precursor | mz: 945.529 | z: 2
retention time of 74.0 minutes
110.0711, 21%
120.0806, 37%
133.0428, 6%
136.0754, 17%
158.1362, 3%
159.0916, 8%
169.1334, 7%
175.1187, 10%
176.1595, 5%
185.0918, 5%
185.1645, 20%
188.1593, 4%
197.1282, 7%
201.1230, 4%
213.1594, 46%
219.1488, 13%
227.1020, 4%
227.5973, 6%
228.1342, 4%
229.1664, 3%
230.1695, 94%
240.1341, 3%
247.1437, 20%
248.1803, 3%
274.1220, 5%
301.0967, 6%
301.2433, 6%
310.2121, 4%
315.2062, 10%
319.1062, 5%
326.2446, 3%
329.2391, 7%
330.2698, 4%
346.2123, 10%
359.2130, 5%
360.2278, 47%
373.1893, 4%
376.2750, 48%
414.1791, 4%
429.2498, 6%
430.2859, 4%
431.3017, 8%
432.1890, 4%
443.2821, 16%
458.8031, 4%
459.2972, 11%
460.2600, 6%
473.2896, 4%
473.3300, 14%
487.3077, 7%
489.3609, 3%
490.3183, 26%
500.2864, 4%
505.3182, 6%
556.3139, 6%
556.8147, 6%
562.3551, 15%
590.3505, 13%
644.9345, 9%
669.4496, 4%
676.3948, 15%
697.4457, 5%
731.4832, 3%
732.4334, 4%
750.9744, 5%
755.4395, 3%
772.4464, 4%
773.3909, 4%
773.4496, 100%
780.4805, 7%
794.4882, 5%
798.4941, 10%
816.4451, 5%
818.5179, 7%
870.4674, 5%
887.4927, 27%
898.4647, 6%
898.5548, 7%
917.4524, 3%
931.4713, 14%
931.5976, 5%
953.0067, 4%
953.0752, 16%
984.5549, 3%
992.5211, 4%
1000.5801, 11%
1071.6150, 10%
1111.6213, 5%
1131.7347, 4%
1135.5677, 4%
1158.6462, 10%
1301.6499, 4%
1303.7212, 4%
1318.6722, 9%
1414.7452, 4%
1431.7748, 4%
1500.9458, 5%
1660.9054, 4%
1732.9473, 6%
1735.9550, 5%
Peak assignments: F immonium at 120.0806, C(cam) immonium at 133.0428, W immonium at 159.0916, a2 at 185.1645, b2 at 213.1594, internal VF-CO at 219.1488, internal LN at 228.1342, cleaved tag at 230.1695, internal VF at 247.1437, internal LC[Carbamidomethyl] at 274.1220, internal C[Carbamidomethyl]SA-H2O at 301.0967, internal C[Carbamidomethyl]SA at 319.1062, internal VFV at 346.2123, b3 at 360.2278, internal VLC[Carbamidomethyl] at 373.1893, y1 at 376.2750, a4 at 431.3017, internal LC[Carbamidomethyl]SA at 432.1890, b4 at 459.2972, y2-NH3 at 473.2896, y2 at 490.3183, y3 at 676.3948, y4-H2O at 755.4395, y4 at 773.4496, y5-NH3 at 870.4674, y5 at 887.4927, y6 at 1000.5801, y7 at 1071.6150, y8 at 1158.6462, y9-NH3 at 1301.6499, y9 at 1318.6722, y10-NH3 at 1414.7452
Best candidate: IVFVLC[Carbamidomethyl]SALNPWNK[TMT6plex] (confidence 99%)
PTMs: carbamidomethylation on C6 and a TMT 6/10/11-plex tag on K14; Chemical formula: C86[13C]4H141N20[15N]O21S; Calculated mass: 1889.0436 Da; Explained intensity: 59%; Cleavages seen: 12 of 13; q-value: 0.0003; Species: Mus musculus; Observed mass: 1889.043 Da

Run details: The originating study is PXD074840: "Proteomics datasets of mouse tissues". Material from Mus musculus was analysed. Digestion enzyme: trypsin. Instrument: Orbitrap Exploris 240; fragmentation: HCD.